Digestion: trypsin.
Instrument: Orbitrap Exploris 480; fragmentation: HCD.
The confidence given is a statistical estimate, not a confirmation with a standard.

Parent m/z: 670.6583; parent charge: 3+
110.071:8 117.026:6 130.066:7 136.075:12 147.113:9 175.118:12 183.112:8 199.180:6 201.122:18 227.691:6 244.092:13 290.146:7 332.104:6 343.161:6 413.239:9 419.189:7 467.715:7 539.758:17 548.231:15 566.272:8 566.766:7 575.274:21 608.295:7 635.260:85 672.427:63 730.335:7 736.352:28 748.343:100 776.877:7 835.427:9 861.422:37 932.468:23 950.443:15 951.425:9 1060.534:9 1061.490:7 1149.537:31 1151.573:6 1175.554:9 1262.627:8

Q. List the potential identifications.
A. LHNGWQVDQAILSEEDR
Conf.: 99%

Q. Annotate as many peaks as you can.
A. 110.071 (imm(H)), 175.118 (y1), 183.112 (int. LS-H2O), 201.122 (int. LS), 244.092 (int. DQ), 290.146 (y2), 343.161 (int. QVD), 419.189 (y3), 539.758 (b9(2+)), 548.231 (y4), 566.272 (b10-H2O(2+)), 566.766 (b10-NH3(2+)), 575.274 (b10(2+)), 608.295 (b5), 635.260 (y5), 730.335 (y6-H2O), 736.352 (b6), 748.343 (y6), 835.427 (b7), 861.422 (y7), 932.468 (y8), 950.443 (b8), 1060.534 (y9), 1061.490 (b9-NH3), 1149.537 (b10), 1175.554 (y10), 1262.627 (b11)

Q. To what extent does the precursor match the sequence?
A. The calculated m/z is 670.6607, so the error is -3.6 ppm.

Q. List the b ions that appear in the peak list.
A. b5, b6, b7, b8, b9, b10 and b11.